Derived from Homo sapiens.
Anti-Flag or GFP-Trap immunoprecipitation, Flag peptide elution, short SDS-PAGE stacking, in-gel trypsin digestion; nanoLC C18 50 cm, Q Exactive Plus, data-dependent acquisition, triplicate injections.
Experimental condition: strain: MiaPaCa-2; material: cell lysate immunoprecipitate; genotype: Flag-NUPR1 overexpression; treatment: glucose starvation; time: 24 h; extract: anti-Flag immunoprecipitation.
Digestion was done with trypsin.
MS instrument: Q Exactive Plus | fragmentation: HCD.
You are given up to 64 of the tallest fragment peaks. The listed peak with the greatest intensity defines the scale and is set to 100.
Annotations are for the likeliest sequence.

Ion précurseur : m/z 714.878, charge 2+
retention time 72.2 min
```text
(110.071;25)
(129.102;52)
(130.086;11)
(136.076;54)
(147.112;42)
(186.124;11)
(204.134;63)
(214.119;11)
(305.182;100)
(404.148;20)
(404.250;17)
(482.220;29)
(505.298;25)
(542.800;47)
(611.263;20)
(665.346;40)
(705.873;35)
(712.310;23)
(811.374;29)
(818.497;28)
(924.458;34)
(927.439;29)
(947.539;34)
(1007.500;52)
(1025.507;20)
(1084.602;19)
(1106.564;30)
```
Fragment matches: imm H (110.07), a2 (129.10), y1-NH3 (130.09), y1 (147.11), a3 (186.12), y2 (204.13), b3 (214.12), y3 (305.18), y4 (404.25), b5 (482.22), y5 (505.30), y10++ (542.80), b6 (611.26), y13++ (665.35), precursor-H2O++ (705.87), b7 (712.31), b8 (811.37), y8 (818.50), b9 (924.46), y9 (947.54), b10-H2O (1007.50), b10 (1025.51), y10 (1084.60), b11-H2O (1106.56)
Best hit: VGGMHETVLTVTGK
Conf.: 99%
PTMs: none
Chemical formula: C61H105N17O20S
Theoretical neutral mass: 1427.7442 Da
Matched intensity: 89%
Cleavages seen: 12 of 13
Taxon: Homo sapiens
Observed mass: 1427.741 Da
Order not fixed by the main ion series: none